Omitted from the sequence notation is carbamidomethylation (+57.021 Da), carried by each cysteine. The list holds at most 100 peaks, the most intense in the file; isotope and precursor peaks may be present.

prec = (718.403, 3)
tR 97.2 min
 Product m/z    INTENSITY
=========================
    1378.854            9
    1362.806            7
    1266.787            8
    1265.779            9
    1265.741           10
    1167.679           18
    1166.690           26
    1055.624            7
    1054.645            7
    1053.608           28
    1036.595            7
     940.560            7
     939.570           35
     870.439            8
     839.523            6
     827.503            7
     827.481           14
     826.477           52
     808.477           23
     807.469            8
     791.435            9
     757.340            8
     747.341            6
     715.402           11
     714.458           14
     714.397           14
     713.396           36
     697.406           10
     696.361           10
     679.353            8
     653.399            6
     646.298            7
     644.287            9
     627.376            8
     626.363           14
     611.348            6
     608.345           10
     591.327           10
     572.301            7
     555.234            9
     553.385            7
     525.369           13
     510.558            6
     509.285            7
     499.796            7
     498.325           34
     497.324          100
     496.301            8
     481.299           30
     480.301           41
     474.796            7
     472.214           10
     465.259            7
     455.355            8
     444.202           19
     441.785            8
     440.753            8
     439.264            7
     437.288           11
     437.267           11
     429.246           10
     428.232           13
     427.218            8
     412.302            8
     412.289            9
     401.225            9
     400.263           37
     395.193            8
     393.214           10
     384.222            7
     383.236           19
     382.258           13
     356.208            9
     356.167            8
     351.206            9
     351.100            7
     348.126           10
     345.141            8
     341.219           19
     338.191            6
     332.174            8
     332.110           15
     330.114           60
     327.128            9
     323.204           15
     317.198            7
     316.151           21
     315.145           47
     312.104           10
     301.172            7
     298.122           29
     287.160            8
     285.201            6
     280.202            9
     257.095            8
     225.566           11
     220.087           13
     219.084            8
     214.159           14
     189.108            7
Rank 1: DMTLWQIVINILSEPPKR, 99%
Theoretical neutral mass: 2152.1714 Da | Cleavages seen: 11 of 17 | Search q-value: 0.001 | Observed mass: 2152.187 Da | Residues the ladder does not order: D1-T3, L4-Q6, P16-R18
Peaks accounted for: 497.324 y4, 330.114 b3-18, 826.477 y7, 315.145 int WQ, 480.301 y4-17, 400.263 y3, 713.396 y6, 939.570 y8, 498.325 y4 isotope, 1053.608 y9, 1166.690 y10, 808.477 y7-18, 316.151 int WQ isotope, 383.236 y3-17, 341.219 int QIV, 626.363 y5, 827.481 y7 isotope, 714.397 y6 isotope, 382.258 y3-18, 428.232 int LWQ, 715.402 y6 2nd isotope, 1265.741 y11, 348.126 b3, 696.361 y6-17, 608.345 y5-18, 1378.854 y12, 757.340 b6-18, 219.084 a2, 427.218 int LSEP, 1036.595 y9-17

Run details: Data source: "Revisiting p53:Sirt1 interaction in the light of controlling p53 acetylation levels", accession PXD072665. The sample was prepared from Homo sapiens. The sample: material: recombinant Sirt1; treatment: DSBU cross-linking; extract: AspN and trypsin digest. Enzyme: trypsin.